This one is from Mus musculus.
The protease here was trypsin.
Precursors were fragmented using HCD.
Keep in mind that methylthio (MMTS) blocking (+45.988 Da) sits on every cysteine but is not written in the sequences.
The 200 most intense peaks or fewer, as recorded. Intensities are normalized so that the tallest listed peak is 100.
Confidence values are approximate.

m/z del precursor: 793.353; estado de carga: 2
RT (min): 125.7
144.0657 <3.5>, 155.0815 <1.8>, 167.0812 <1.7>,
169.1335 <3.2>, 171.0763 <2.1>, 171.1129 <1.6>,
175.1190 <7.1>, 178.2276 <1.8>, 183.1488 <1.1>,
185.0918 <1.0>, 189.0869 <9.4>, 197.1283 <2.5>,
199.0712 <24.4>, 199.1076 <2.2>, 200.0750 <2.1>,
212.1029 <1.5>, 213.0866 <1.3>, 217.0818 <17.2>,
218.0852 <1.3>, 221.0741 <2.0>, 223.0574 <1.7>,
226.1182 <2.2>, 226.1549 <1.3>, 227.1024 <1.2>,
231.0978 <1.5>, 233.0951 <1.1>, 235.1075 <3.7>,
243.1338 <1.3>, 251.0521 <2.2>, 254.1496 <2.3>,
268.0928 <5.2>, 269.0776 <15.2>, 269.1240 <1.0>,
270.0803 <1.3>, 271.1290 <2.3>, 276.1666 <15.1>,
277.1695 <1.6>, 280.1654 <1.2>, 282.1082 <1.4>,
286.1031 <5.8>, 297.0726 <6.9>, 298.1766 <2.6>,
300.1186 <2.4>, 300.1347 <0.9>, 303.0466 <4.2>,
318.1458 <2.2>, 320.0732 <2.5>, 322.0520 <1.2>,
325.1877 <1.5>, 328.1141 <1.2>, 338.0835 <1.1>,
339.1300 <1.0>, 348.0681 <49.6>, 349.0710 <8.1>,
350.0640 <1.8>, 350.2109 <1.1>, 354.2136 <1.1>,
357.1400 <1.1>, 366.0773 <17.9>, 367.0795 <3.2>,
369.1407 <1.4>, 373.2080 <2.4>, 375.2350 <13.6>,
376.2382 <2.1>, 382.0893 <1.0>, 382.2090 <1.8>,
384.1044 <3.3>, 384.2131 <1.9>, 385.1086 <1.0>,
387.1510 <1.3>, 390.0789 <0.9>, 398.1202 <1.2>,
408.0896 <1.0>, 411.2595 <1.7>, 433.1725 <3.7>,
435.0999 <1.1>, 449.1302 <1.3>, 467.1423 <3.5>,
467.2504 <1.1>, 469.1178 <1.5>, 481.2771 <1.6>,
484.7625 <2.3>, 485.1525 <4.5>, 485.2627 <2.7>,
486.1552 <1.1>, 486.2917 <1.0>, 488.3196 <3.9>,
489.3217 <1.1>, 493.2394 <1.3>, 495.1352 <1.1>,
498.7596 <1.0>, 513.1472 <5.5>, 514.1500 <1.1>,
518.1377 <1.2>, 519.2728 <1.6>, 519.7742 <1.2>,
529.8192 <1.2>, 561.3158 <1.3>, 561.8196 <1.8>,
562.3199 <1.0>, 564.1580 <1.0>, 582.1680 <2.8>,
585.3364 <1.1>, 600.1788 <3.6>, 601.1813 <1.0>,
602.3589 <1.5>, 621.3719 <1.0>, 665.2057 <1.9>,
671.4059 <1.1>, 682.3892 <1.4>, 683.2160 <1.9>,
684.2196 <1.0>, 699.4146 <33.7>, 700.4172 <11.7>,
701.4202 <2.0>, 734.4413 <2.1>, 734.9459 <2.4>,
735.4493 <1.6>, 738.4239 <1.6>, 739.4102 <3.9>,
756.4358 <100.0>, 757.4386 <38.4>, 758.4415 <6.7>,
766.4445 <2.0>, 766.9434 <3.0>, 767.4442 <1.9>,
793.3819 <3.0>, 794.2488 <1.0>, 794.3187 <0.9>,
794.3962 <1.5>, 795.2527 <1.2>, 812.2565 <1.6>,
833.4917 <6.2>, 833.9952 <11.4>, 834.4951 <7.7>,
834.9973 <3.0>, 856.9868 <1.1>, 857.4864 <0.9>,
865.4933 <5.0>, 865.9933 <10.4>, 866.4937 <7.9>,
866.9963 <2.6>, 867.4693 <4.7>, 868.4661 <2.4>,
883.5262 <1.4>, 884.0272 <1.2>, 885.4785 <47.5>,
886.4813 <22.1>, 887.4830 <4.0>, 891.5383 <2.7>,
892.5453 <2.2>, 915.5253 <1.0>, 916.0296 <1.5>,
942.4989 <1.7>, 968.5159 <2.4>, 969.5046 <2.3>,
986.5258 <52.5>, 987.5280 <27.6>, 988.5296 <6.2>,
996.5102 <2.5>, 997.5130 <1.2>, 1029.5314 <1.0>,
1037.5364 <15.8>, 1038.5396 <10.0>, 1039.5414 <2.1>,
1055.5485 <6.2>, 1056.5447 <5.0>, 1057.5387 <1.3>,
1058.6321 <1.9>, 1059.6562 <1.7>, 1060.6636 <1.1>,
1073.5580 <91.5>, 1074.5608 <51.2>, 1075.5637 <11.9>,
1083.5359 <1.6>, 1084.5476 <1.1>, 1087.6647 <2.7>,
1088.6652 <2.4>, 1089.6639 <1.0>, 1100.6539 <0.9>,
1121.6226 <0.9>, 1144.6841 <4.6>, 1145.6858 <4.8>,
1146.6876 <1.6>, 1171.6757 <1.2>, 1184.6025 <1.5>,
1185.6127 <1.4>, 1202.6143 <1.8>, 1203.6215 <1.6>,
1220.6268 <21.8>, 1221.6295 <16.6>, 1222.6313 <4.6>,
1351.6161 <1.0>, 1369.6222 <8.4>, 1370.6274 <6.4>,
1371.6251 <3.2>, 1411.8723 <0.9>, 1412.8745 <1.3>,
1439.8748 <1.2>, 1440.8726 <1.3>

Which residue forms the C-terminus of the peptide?
That is arginine (R).

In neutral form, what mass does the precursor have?
1584.691 Da, where the mass equals 2 times (m/z − 1.00728).

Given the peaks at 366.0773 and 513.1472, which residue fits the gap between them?
The match is phenylalanine (F): gap 147.0699, residue mass 147.0684.

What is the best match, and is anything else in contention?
{"DTCFSTEGPNLVTR": "99%"}

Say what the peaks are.
* 155.0815 = internal-GP
* 175.1190 = y1+
* 189.0869 = a2+
* 199.0712 = b2-H2O+
* 200.0750 = b2-H2O+ isotope
* 212.1029 = internal-PN
* 213.0866 = internal-TE-H2O
* 217.0818 = b2+
* 218.0852 = b2+ isotope
* 223.0574 = internal-TC-CO
* 231.0978 = internal-TE
* 235.1075 = internal-FS
* 251.0521 = internal-TC
* 269.0776 = internal-CF-CO
* 269.1240 = internal-GPN
* 270.0803 = internal-CF-CO isotope
* 276.1666 = y2+
* 277.1695 = y2+ isotope
* 297.0726 = internal-CF
* 325.1877 = internal-PNL
* 338.0835 = a3+
* 348.0681 = b3-H2O+
* 349.0710 = b3-H2O+ isotope
* 366.0773 = b3+
* 367.0795 = b3+ isotope
* 375.2350 = y3+
* 376.2382 = y3+ isotope
* 382.2090 = internal-GPNL
* 384.1044 = internal-CFS
* 385.1086 = internal-CFS isotope
* 398.1202 = internal-TCF
* 484.7625 = y9-H2O++
* 485.1525 = a4+
* 485.2627 = y9-H2O++ isotope
* 486.1552 = a4+ isotope
* 488.3196 = y4+
* 489.3217 = y4+ isotope
* 495.1352 = b4-H2O+
* 513.1472 = b4+
* 514.1500 = b4+ isotope
* 582.1680 = b5-H2O+
* 585.3364 = y5-NH3+
* 600.1788 = b5+
* 601.1813 = b5+ isotope
* 602.3589 = y5+
* 682.3892 = y6-NH3+
* 683.2160 = b6-H2O+
* 684.2196 = b6-H2O+ isotope
* 699.4146 = y6+
* 700.4172 = y6+ isotope
* 701.4202 = y6+ 2nd isotope
* 738.4239 = y7-H2O+
* 739.4102 = y7-NH3+
* 756.4358 = y7+
* 757.4386 = y7+ isotope
* 758.4415 = y7+ 2nd isotope
* 812.2565 = b7-H2O+
* 867.4693 = y8-H2O+
* 868.4661 = y8-H2O+ isotope
* 885.4785 = y8+
* 886.4813 = y8+ isotope
* 887.4830 = y8+ 2nd isotope
* 968.5159 = y9-H2O+
* 969.5046 = y9-NH3+
* 986.5258 = y9+
* 987.5280 = y9+ isotope
* 988.5296 = y9+ 2nd isotope
* 1055.5485 = y10-H2O+
* 1056.5447 = y10-H2O+ isotope
* 1057.5387 = y10-H2O+ 2nd isotope
* 1073.5580 = y10+
* 1074.5608 = y10+ isotope
* 1075.5637 = y10+ 2nd isotope
* 1202.6143 = y11-H2O+
* 1203.6215 = y11-H2O+ isotope
* 1220.6268 = y11+
* 1221.6295 = y11+ isotope
* 1222.6313 = y11+ 2nd isotope
* 1351.6161 = y12-H2O+
* 1369.6222 = y12+
* 1370.6274 = y12+ isotope
* 1371.6251 = y12+ 2nd isotope

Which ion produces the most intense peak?
For m/z 756.4358, the assignment is y7+: the last 7 residues (GPNLVTR), charge 1+.

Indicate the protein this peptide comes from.
Albumin (Alb, P07724), residues 589 to 602.